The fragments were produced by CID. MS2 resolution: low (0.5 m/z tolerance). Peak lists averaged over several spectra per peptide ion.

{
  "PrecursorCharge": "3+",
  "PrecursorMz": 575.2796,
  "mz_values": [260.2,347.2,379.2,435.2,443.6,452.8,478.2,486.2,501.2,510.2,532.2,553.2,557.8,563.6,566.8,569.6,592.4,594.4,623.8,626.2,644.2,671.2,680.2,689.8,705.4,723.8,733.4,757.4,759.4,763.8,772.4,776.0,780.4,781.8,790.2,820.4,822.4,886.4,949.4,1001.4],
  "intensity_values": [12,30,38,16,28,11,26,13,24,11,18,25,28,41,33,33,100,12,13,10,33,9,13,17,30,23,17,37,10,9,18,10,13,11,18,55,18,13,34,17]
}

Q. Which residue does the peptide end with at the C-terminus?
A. Lysine (K)

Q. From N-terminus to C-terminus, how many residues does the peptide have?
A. 15 amino acid residues.

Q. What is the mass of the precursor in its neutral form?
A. Take the m/z, subtract 1.00728, multiply what remains by 3, and you get 1722.817 Da.

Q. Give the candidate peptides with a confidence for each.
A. EKMDSALEDLNMSLK - 0.99

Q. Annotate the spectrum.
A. 260.2 [y2]; 347.2 [y3]; 379.2 [b7-H2O(2+)]; 452.8 [b8(2+)]; 478.2 [y4]; 486.2 [b4-H2O]; 501.2 [b9-H2O(2+)]; 510.2 [b9(2+)]; 532.2 [y9(2+) or y14(3+)]; 557.8 [b10-H2O(2+)]; 566.8 [b10(2+)]; 569.6 [prec-H2O(3+)]; 592.4 [y5]; 623.8 [b11(2+)]; 644.2 [b6-H2O]; 689.8 [b12(2+)]; 705.4 [y6]; 723.8 [b13-H2O(2+)]; 780.4 [b14-H2O(2+)]; 820.4 [y7]; 886.4 [b8-H2O]; 949.4 [y8]; 1001.4 [b9-H2O]